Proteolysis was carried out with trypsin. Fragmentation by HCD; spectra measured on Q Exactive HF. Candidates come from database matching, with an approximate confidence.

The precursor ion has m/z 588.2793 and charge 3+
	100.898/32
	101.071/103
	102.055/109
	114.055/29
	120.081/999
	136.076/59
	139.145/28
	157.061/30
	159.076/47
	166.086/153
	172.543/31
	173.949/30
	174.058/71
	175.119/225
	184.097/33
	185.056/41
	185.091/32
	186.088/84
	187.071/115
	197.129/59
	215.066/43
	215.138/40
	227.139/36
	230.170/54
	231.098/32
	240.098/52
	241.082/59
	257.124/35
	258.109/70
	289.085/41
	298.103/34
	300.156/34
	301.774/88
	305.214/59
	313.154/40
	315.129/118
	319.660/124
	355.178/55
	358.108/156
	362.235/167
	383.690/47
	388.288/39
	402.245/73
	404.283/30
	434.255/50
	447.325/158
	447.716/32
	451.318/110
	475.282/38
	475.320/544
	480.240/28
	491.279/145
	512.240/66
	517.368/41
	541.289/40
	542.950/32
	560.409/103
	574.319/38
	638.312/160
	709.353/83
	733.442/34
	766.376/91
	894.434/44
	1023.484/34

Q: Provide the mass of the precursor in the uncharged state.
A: Mass (neutral) 1761.816 Da, computed as (m/z − 1.00728) × 3.

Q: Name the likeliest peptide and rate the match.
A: (tmtpro)-EGM(ox)AGQELGEQFF
Posterior probability: 99%

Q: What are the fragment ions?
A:
101.071	imm Q
102.055	imm E
120.081	imm F
166.086	y1
257.124	int(AGQ)
300.156	int(ELG)
305.214	cleaved tag
313.154	y2
315.129	int(GQE)
434.255	b1
491.279	b2
574.319	b3-CH4SO
638.312	b3
709.353	b4
766.376	b5
894.434	b6
1023.484	b7

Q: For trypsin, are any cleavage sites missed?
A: No site was missed.

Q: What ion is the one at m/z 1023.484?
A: The ion at m/z 1023.484 is b7, corresponding to the first 7 residues (EGMAGQE), charge 1+.